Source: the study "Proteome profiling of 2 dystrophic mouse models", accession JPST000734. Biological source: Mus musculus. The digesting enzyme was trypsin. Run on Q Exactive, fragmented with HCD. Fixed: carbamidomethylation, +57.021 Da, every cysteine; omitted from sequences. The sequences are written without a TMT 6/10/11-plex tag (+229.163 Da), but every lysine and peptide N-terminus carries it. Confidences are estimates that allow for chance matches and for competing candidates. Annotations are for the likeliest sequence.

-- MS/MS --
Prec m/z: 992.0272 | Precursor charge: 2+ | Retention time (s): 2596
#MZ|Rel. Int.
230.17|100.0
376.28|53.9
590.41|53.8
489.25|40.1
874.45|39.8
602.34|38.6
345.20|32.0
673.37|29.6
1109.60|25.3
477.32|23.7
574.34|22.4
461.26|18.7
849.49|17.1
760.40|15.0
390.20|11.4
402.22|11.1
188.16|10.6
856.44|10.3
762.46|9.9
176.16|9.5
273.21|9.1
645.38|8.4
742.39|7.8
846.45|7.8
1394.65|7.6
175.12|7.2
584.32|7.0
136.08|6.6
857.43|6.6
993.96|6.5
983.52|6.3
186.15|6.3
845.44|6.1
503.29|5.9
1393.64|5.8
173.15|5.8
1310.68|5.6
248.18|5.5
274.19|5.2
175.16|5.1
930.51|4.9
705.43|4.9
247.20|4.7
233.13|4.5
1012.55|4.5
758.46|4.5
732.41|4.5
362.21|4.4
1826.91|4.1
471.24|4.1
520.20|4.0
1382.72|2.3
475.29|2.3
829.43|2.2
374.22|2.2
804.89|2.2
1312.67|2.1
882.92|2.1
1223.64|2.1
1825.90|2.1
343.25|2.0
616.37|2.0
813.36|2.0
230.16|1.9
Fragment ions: 376.28: y1 +K; 477.32: y2 +T; 590.41: y3 +L; 705.43: y4 +D; 762.46: y5 +G; 849.49: y6 +S; 1012.55: y7 +Y; 1109.60: y8 +P; 1223.64: y9 +N; 1310.68: y10 +S; 345.20: b1 +D; 402.22: b2 +G; 489.25: b3 +S; 602.34: b4 +L; 673.37: b5 +A; 760.40: b6 +S; 874.45: b7 +N; 1393.64: b12; 471.24: b3-H2O; 584.32: b4-H2O; 742.39: b6-H2O; 856.44: b7-H2O; 857.43: b7-NH3; 374.22: a2; 461.26: a3; 574.34: a4; 645.38: a5; 732.41: a6; 846.45: a7; 983.52: prec-NH3 2+; 520.20: int PYSGD; 136.08: imm Y; 230.17: whole tag; 1394.65: b12 iso1
Suggested sequence: DGSLASNPYSGDLTK, 99%
PTMs: only the fixed ones
Elemental formula: C80[13C]8H141N19[15N]2O30
Monoisotopic mass: 1982.0362 Da
Mass error: +1.8 ppm
Matched intensity: 82%
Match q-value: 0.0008
Stretches of unproven order: none